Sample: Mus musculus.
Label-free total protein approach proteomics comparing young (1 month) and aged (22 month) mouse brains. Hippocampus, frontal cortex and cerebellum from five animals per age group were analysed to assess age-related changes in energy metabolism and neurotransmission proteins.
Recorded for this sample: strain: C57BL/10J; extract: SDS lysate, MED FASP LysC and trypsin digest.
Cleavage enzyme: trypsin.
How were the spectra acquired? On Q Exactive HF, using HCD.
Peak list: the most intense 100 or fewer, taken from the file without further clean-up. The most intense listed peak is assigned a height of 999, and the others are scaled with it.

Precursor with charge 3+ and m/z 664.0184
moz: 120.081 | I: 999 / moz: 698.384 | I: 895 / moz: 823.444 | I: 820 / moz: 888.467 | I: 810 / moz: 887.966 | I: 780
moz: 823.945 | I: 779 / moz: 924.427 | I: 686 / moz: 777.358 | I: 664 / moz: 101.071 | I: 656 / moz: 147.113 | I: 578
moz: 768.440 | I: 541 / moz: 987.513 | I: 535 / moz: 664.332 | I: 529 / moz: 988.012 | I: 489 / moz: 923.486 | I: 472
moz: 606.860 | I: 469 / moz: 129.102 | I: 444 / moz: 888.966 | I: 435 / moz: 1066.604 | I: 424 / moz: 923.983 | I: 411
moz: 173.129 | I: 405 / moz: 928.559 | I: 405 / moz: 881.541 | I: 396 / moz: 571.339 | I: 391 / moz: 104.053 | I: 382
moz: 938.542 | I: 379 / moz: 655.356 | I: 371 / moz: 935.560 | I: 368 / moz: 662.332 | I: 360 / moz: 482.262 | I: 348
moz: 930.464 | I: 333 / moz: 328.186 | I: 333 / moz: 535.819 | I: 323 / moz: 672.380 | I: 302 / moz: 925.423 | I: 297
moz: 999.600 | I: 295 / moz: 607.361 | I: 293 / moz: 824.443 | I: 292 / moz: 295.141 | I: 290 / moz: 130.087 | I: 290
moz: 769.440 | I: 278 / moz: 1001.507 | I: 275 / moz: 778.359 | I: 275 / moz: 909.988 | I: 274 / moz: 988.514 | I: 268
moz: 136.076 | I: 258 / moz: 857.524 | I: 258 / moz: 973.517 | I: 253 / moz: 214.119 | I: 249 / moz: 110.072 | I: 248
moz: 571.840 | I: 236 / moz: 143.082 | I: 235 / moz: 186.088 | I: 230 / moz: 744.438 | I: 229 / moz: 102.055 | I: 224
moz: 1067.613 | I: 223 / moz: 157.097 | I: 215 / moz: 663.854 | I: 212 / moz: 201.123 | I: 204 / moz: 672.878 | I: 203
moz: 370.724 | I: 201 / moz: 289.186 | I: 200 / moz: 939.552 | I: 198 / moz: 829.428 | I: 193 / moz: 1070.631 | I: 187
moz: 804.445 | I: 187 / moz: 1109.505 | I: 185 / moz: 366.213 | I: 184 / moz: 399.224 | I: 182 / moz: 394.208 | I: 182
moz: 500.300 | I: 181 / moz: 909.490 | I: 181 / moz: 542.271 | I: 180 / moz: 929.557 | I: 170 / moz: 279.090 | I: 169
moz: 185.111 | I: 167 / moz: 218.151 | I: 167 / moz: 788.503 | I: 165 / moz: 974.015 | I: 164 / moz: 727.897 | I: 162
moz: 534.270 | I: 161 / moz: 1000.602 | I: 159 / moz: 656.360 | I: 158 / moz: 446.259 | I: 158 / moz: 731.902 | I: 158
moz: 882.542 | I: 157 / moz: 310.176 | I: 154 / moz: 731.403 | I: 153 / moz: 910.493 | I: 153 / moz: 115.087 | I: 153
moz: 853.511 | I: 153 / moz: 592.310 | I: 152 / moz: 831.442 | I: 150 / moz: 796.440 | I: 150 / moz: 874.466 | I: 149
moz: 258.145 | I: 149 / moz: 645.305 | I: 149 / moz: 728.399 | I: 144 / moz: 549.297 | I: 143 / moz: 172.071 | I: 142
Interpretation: GNDVRIILGQFDQNMAAK
Est. probability: 0.90
PTMs: none; Elemental formula: C85H140N26O27S; Precursor error: +11.6 ppm; Share of listed intensity explained: 34%; Backbone bonds with an ion: 13 of 17; Species: Mus musculus; Measured neutral mass: 1989.033 Da; Residues whose order the peaks leave open: G1-N2, D3-R5, N14-M15
Annotated peaks: 101.07: imm Q; 104.05: imm M; 120.08: imm F; 129.10: y1-H2O; 130.09: y1-NH3; 147.11: y1; 172.07: b2; 201.12: y2-NH3; 218.15: y2; 289.19: y3; 328.19: b6^2; 534.27: y5; 542.27: b5; 645.31: y6-NH3; 655.36: b6; 656.36: b6 13C; 662.33: y6; 768.44: b7; 769.44: b7 13C; 777.36: y7; 778.36: y7 13C; 909.99: y16^2; 910.49: y16^2 13C; 924.43: y8; 925.42: y8 13C; 938.54: b9; 939.55: b9 13C; 1066.60: b10; 1067.61: b10 13C; 1109.51: y10